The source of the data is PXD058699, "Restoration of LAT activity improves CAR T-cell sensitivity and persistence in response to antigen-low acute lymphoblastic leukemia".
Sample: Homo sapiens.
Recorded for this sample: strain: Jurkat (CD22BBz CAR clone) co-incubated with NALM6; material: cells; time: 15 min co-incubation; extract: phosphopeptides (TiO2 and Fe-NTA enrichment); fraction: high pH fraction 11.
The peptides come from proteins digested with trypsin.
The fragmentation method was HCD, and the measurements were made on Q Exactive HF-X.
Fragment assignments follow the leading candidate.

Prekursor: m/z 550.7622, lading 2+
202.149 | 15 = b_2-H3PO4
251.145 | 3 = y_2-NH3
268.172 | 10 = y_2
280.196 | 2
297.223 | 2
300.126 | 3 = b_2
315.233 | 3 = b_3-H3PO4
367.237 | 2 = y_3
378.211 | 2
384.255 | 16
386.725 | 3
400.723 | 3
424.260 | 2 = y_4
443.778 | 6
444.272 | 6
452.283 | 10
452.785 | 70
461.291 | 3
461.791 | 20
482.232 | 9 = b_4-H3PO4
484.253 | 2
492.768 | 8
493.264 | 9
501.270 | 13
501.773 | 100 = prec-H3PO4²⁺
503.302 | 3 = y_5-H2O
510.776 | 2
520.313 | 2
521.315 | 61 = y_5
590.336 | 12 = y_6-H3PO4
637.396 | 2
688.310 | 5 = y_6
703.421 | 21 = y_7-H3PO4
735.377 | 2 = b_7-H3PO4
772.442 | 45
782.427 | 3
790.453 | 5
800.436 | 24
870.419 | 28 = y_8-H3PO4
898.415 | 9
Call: K(+4.03)S(+79.97)LS(+79.97)PGVSR(+6.02)
Confidence in the match: high
Close rivals: none in contention
Calculated mass: 1099.5073 Da
Intensity explained: 51%
Backbone bonds with an ion: 6 of 8
Taxon: Homo sapiens
Precursor neutral mass: 1099.510 Da
Order not shown by the fragments: K1-S2, S8-R9